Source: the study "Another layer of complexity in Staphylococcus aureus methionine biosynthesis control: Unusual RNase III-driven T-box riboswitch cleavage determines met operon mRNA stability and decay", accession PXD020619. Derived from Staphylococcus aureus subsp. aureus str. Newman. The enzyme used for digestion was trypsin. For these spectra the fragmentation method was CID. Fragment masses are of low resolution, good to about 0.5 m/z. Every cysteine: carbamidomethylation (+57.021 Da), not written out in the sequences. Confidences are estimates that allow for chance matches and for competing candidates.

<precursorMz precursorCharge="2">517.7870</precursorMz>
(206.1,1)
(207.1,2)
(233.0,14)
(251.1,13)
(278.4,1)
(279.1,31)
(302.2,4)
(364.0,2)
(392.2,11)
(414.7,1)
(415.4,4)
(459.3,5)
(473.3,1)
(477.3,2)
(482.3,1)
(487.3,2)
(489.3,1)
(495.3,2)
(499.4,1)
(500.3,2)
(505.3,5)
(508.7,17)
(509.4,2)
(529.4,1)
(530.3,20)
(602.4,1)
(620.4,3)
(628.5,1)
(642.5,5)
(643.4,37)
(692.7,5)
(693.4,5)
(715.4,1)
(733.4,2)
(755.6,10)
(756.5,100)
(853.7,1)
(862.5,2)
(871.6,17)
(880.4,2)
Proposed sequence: YDLLDIFK[+8.0142] 99%
Modifications: a heavy SILAC label on K8
Calculated mass: 1033.5575 Da
Error: +1.8 ppm
Matched intensity: 80%
Backbone bonds with an ion: 7 of 7
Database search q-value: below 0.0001
Protein: D-isomer specific 2-hydroxyacid dehydrogenase family protein (NWMN_1754, A0A0H3KDL7)
Residues: 286-293
Peaks accounted for: 302.2 y_2, 415.4 y_3, 530.3 y_4, 643.4 y_5, 756.5 y_6, 871.6 y_7, 279.1 b_2, 392.2 b_3, 505.3 b_4, 620.4 b_5, 733.4 b_6, 880.4 b_7, 487.3 b_4-H2O, 862.5 b_7-H2O, 251.1 a_2, 477.3 a_4, 508.7 precursor-H2O(2+)